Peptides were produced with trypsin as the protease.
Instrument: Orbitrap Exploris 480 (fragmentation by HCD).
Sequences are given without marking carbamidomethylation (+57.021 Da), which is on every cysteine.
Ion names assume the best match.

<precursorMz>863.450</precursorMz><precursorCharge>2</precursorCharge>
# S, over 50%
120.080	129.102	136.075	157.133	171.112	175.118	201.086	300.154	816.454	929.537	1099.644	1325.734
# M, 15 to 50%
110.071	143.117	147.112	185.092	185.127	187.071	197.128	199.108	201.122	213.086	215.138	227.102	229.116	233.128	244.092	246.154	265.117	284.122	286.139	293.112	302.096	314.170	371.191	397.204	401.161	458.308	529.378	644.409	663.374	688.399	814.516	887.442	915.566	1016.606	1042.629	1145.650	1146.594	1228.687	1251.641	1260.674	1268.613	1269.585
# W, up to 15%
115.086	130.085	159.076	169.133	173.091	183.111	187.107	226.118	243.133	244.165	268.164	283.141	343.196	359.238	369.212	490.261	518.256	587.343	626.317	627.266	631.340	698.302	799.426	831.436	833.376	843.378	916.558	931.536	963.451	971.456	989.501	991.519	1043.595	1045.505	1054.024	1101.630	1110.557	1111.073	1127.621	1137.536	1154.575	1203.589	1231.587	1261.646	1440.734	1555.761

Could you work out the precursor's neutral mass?
Subtract 1.00728 from the m/z and multiply the result by 2: 1724.885 Da.

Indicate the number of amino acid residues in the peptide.
Residue count: 16.

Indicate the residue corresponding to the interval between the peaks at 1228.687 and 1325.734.
The gap amounts to 97.047; the matching residue is proline (P) at residue mass 97.053.

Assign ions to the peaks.
175.12  y_1 +R
246.15  y_2 +A
359.24  y_3 +I
458.31  y_4 +V
587.34  y_5 +E
688.40  y_6 +T
816.45  y_7 +Q
929.54  y_8 +L
1042.63  y_9 +L
1099.64  y_10 +G
1228.69  y_11 +E
1325.73  y_12 +P
663.37  y_12^2
171.11  b_2 +VA
286.14  b_3 +D
401.16  b_4 +D
627.27  b_6 +PE
1268.61  b_12
799.43  y_7-17
143.12  a_2
284.12  int PEG
300.15  int EGL
302.10  int ADD
343.20  int LQT
397.20  int PEGL

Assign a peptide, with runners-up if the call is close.
VADDPEGLLQTEVIAR
Assignment confidence: 0.99

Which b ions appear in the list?
b2, b3, b4, b6 and b12.

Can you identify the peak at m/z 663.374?
The peak at m/z 663.374 is assigned to y_12^2, which represents the last 12 residues (PEGLLQTEVIAR), charge 2+.

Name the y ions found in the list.
y1, y2, y3, y4, y5, y6, y7, y8, y9, y10, y11 and y12.

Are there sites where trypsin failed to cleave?
No missed sites.